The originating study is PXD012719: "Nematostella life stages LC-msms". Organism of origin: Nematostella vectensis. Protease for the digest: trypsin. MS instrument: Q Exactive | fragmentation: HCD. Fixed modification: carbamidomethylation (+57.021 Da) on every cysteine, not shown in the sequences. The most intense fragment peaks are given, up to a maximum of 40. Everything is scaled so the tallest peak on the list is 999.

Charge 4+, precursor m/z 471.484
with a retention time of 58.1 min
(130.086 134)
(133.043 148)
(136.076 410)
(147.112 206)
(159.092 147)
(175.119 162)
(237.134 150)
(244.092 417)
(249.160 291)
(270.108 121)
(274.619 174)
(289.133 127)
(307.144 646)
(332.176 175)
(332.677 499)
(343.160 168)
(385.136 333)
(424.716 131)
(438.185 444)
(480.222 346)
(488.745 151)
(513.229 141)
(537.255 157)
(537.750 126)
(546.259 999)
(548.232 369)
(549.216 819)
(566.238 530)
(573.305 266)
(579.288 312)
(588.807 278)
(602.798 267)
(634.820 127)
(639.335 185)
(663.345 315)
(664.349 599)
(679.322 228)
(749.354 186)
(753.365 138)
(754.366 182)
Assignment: NEVHVKPGDDIIQMCK
Assignment confidence: 0.99
Modified residues: only the fixed ones
Monoisotopic mass: 1881.9077 Da
Bond coverage: 11 of 15
Taxon: Nematostella vectensis
Precursor neutral mass: 1881.907 Da
Order not fixed by the main ion series: N1-E2, K6-D9
Interpreted peaks: y1-NH3 at 130.086; Imm-C(cam) at 133.043; y1 at 147.112; int(VH) at 237.134; b2 at 244.092; int(PGD) at 270.108; y2-H2O at 289.133; y2 at 307.144; b3 at 343.160; int(PGDD) at 385.136; y3 at 438.185; b4 at 480.222; b9++ at 488.745; b10-H2O++ at 537.255; b10-NH3++ at 537.750; b10++ at 546.259; y4-H2O at 548.232; y4-NH3 at 549.216; y4 at 566.238; b5 at 579.288; b11++ at 602.798; y5 at 679.322